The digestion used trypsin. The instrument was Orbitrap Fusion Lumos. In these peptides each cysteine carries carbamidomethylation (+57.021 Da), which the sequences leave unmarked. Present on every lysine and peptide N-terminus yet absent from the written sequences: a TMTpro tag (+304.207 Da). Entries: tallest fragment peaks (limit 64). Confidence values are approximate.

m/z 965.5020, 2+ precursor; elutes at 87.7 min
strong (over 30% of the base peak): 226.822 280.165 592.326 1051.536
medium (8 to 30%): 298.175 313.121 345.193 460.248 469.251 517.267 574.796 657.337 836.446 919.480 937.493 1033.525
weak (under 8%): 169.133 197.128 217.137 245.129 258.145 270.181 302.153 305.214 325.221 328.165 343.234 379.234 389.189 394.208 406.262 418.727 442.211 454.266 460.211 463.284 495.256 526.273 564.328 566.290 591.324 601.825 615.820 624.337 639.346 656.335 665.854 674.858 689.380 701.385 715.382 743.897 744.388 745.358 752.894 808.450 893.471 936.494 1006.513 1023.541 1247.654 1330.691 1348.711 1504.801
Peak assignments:
m/z 1051.536: b7
m/z 592.326: b3
m/z 280.165: internal PVT-H2O
m/z 836.446: b5
m/z 937.493: b6
m/z 919.480: b6-H2O
m/z 298.175: internal PVT
m/z 313.121: y2
m/z 1033.525: b7-H2O
m/z 1023.541: a7
m/z 169.133: internal PV-CO
m/z 406.262: b1
m/z 808.450: a5
m/z 1247.654: b9
m/z 258.145: internal TVG
m/z 454.266: internal PVTVG
m/z 197.128: internal PV
m/z 1348.711: b10
m/z 1330.691: b10-H2O
m/z 305.214: tag ion
m/z 245.129: internal PF
m/z 302.153: internal GIM
m/z 270.181: internal VGI
m/z 564.328: a3
m/z 1504.801: b12
m/z 689.380: b4
m/z 463.284: b2
m/z 656.335: internal PFTNPV
Sequence: TGEPFTNPVTVGIMY (near certain)
Modified residues: only the fixed ones
Monoisotopic mass: 1928.9878 Da
Precursor error: +0.8 ppm
Share of listed intensity explained: 62%
Cleavages seen: 11 of 14
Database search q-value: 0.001
Species: Bdellovibrio bacteriovorus
Residues whose order the peaks leave open: P8-V9, V11-G12, M14-Y15